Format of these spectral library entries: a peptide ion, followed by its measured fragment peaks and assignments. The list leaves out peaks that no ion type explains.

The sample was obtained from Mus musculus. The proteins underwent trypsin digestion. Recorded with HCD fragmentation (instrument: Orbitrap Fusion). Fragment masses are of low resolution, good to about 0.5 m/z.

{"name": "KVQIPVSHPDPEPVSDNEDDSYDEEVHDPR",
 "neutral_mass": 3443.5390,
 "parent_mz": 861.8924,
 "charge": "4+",
 "productMz": [136.12, 175.14, 228.21, 272.22, 356.25, 387.23, 469.35, 470.33, 524.34, 551.54, 664.37, 762.69, 857.64, 889.53, 890.54, 996.47, 997.47, 1058.83, 1101.63, 1172.71, 1246.60, 1278.71, 1282.83],
 "RelativeIntensity": [2, 4, 4, 100, 3, 2, 7, 2, 5, 26, 6, 10, 9, 10, 5, 8, 4, 58, 7, 16, 2, 3, 3],
 "annotation": ["imm. Y", "y1", "b2", "y2", "b3", "y3", "b4", "b4 13C", "y4", "b10^2", "b12^2", "b14^2 or b21^3", "p-H2O^4", "b8", "b8 13C", "y8", "y8 13C", "b28^3", "b10", "y20^2", "y10", "y22^2", "b23^2"]}
Confidence in the match: 0.99

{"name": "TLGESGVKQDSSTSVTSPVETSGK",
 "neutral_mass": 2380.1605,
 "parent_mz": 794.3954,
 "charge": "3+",
 "productMz": [129.08, 186.14, 187.18, 204.16, 215.07, 244.11, 272.22, 359.36, 392.29, 595.65, 717.43, 788.63, 804.42, 869.34, 905.45, 906.50, 1004.45, 1084.44],
 "RelativeIntensity": [38, 22, 75, 34, 33, 22, 17, 15, 15, 21, 51, 100, 51, 21, 78, 50, 22, 24],
 "annotation": ["y1-H2O", "y2-H2O", "a2", "y2", "b2", "a3", "b3", "y7^2", "y4", "b12^2", "y7", "p-H2O^3", "y8", "y17^2", "y9", "y9 13C", "y10", "b11-H2O or y22^2"]}
Confidence in the match: 0.99

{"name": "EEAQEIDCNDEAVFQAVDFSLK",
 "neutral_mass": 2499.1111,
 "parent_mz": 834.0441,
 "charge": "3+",
 "productMz": [120.21, 129.11, 147.13, 259.07, 312.10, 347.23, 440.21, 458.11, 494.30, 527.92, 587.23, 609.29, 674.51, 682.35, 700.30, 708.39, 709.36, 779.43, 780.44, 815.29, 890.51, 907.49, 1054.57, 1055.58, 1147.46, 1153.65, 1154.74, 1224.60, 1347.44, 1348.46],
 "RelativeIntensity": [18, 27, 11, 15, 12, 23, 12, 12, 25, 17, 19, 30, 11, 20, 27, 40, 18, 67, 29, 16, 32, 48, 100, 49, 12, 27, 18, 11, 15, 12],
 "annotation": ["imm. F", "y1-H2O", "y1", "b2", "b3-H2O", "y3", "b4-H2O", "b4", "y4", "y9^2", "b5", "y5", "b12^2", "b6-H2O", "b6", "y6", "y6 13C", "y7", "y7 13C", "b7", "y8-NH3", "y8", "y9", "y9 13C", "b10", "y10", "y10 13C", "y11", "b12", "b12 13C"]}
Confidence in the match: 0.99

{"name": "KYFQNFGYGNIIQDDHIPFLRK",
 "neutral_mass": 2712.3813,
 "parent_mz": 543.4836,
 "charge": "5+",
 "productMz": [120.22, 129.08, 136.07, 284.25, 439.29, 567.34, 635.05, 660.47, 661.41, 681.17, 691.59, 748.07, 833.68, 862.45, 868.43, 910.60, 911.54, 1140.56, 1141.59, 1219.54, 1268.49, 1269.66],
 "RelativeIntensity": [32, 31, 91, 10, 18, 19, 51, 100, 46, 46, 69, 21, 37, 31, 12, 10, 7, 9, 4, 6, 4, 4],
 "annotation": ["imm. F", "y1-H2O", "imm. Y", "b4^2", "b3", "b4", "y10^2", "y5", "y5 13C", "b5", "y11^2", "y12^2", "y14^2", "y21^3", "b7-NH3", "y7", "y7 13C", "y9", "y9 13C", "b10", "y10", "y10 13C"]}
Confidence in the match: 0.99

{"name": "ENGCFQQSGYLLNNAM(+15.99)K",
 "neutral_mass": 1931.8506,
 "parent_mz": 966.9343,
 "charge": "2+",
 "productMz": [129.12, 147.10, 226.11, 244.06, 276.14, 283.13, 301.20, 365.15, 386.13, 404.17, 479.29, 533.24, 551.13, 593.29, 661.29, 662.29, 706.36, 789.30, 819.48, 893.43, 957.78, 1039.52, 1126.61, 1127.54, 1254.62, 1365.67],
 "RelativeIntensity": [36, 21, 35, 21, 32, 23, 24, 30, 47, 27, 39, 39, 29, 65, 22, 26, 51, 36, 62, 28, 37, 61, 100, 34, 51, 23],
 "annotation": ["y1-H2O", "y1", "b2-H2O", "b2", "y2-H2O", "b3-H2O", "b3", "y3", "b4-H2O", "b4", "y4", "b5-H2O", "b5", "y5", "b6-H2O", "b6-NH3", "y6", "b7-H2O", "y7", "y16-H2O^2", "p-H2O^2", "y9", "y10", "y10 13C", "y11", "y12-NH3"]}
Confidence in the match: 0.99